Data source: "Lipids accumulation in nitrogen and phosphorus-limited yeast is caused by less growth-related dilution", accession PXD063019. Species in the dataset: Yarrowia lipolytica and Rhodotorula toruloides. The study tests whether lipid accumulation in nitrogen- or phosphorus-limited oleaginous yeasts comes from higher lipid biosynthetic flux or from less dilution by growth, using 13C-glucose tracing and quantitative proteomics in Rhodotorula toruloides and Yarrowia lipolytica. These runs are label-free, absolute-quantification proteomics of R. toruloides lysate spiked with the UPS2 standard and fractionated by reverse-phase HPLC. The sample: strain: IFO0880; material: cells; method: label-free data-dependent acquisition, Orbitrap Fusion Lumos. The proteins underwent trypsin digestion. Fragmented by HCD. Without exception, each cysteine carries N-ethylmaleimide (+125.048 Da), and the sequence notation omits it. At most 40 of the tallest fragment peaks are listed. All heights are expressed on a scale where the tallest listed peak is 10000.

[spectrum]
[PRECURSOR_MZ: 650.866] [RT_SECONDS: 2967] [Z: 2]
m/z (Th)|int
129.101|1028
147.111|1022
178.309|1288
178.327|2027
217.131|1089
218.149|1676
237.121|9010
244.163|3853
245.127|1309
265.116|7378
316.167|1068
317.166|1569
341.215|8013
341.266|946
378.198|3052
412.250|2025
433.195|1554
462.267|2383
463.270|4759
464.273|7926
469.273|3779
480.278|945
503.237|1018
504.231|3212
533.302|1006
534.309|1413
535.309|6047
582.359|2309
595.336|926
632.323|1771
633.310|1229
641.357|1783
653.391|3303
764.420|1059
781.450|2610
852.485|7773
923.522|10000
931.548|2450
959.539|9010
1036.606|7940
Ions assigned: y1 +K at 147.11, y2 +P at 244.16, y4 +PA at 412.25, y5 +G at 469.27, y6 +L at 582.36, y7 +A at 653.39, y8 +Q at 781.45, y9 +A at 852.49, y10 +A at 923.52, y10^2+ at 462.27, y11 +L at 1036.61, b2 +TY at 265.12, b3 +L at 378.20, y1-H2O at 129.10, y8-NH3 at 764.42, a2 at 237.12
Proposed sequence: TYLAAQALGPAPK [very high]
Molecular formula: C60H97N15O17
Calculated mass: 1299.7187 Da
Matched intensity: 52%
Observed mass: 1299.717 Da
Order not shown by the fragments: T1-Y2, P10-A11